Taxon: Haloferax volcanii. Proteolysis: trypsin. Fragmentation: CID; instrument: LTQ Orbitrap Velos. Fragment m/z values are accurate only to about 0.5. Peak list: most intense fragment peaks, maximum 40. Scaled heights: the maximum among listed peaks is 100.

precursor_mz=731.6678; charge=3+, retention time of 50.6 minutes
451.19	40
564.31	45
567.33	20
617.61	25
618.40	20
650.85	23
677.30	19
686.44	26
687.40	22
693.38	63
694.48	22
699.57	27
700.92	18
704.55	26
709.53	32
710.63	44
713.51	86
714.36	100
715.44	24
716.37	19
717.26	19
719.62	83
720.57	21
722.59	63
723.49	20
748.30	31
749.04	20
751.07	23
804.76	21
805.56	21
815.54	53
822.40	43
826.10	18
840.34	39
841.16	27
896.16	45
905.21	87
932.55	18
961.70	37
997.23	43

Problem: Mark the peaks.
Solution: 451.19 [y3+]; 564.31 [y4+]; 567.33 [b6-H2O+]; 650.85 [b12++]; 677.30 [b13-H2O++]; 686.44 [b13++]; 693.38 [y5+]; 694.48 [y5+ 13C]; 748.30 [y12++]; 751.07 [b14++]; 804.76 [y13++]; 815.54 [b15++]; 822.40 [y6+]; 840.34 [y14++]; 905.21 [y15++]; 961.70 [y16++]; 997.23 [y17++]

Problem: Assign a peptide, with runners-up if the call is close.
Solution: EAAIEALREDSDAEEIEM[+15.9949]R [firm]

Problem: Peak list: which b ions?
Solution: b12, b13, b14 and b15.

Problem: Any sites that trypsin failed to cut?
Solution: Uncut after R8; total 1.